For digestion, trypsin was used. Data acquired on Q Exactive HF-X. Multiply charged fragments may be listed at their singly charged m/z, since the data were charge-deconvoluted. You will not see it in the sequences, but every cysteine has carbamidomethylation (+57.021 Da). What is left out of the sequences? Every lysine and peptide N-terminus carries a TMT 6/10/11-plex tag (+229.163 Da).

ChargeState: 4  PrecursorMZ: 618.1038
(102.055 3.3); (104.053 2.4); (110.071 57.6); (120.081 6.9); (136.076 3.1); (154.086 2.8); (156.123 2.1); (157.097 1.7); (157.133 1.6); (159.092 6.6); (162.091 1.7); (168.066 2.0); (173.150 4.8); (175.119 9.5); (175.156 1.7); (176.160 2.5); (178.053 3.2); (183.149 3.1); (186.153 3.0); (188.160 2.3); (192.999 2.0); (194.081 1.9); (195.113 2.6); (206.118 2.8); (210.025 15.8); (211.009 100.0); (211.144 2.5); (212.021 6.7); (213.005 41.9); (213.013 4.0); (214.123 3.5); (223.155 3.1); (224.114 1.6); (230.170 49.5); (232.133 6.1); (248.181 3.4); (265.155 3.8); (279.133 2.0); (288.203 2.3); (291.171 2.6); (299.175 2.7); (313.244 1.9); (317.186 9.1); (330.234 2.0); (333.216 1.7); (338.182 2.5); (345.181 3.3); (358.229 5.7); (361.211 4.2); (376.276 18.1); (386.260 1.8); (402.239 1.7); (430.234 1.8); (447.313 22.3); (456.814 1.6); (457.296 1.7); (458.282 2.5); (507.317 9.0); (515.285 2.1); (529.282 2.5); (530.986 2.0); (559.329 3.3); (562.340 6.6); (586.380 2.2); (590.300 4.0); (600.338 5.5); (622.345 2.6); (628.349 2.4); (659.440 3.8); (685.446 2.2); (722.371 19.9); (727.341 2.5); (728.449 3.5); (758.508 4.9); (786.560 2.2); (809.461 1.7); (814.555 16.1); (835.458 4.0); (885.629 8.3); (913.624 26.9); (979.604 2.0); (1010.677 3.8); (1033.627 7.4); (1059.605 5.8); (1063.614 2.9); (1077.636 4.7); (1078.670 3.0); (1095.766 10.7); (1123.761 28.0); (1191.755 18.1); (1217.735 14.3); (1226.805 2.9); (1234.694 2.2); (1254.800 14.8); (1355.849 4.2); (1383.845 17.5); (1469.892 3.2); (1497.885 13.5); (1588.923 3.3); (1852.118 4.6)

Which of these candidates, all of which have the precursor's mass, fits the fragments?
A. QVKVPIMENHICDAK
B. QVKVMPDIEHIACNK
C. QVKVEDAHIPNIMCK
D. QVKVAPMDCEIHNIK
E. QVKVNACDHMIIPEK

Final answer: A, QVKVPIMENHICDAK. Count the b and y ions that match: 14 for A, 5 for B, 5 for C, 5 for D and 5 for E.

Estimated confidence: very high, 99%
Peak assignments: 102.055 imm E, 104.053 imm M, 110.071 imm H, 230.170 tag ion, 330.234 a1, 358.229 b1, 376.276 y1, 447.313 y2, 457.296 b2, 562.340 y3, 722.371 y4, 786.560 a3, 809.461 b10-17^2, 814.555 b3, 835.458 y5, 885.629 a4, 913.624 b4, 1010.677 b5, 1095.766 a6, 1123.761 b6, 1226.805 a7, 1254.800 b7, 1355.849 a8, 1383.845 b8, 1469.892 a9, 1497.885 b9